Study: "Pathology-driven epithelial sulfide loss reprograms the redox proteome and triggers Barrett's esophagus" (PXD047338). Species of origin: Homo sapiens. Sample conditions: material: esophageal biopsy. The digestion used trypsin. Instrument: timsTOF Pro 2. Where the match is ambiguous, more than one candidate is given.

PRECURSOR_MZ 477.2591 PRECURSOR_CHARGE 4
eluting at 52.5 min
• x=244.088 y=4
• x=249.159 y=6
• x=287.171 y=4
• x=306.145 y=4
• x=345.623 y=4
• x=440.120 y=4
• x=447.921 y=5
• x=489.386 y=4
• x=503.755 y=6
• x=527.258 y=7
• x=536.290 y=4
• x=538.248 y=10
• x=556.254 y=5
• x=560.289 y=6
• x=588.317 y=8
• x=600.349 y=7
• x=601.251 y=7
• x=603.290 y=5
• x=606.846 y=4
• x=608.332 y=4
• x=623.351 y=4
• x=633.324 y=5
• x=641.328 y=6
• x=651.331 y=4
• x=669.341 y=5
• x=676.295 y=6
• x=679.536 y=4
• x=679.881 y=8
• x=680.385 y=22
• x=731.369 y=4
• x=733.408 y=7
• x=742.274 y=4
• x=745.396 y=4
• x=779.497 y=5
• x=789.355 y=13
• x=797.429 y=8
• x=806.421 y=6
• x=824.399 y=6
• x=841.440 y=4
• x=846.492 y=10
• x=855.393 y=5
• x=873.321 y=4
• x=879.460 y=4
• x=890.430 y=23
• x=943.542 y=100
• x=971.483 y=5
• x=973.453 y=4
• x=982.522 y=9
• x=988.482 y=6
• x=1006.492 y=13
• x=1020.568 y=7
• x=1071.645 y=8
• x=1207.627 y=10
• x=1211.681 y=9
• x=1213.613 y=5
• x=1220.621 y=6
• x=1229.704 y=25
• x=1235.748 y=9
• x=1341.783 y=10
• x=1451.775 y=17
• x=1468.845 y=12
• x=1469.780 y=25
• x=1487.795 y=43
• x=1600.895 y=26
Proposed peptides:
#1 AAYLQETGKPLDETLKK isolated at M+1, 55%
#2 AAYLQ(deam)ETGKPLDETLKK, 30%
Protein match: Annexin A1 (ANXA1, P04083); Protein positions: 82-98; Taxon: Homo sapiens
Fragment annotation for the leading candidate: y8 at 943.542 | y13-NH3 at 1469.780 | y11 at 1229.704 | y12++ 13C at 680.385 | y7 at 846.492 | y11-H2O at 1211.681 | y9 at 1071.645 | y15+++ at 588.317 | y12++ at 679.881 | y6 at 733.408 | internal PLDETL at 669.341 | b3 at 306.145 | y11-NH3++ at 606.846 | internal TGK at 287.171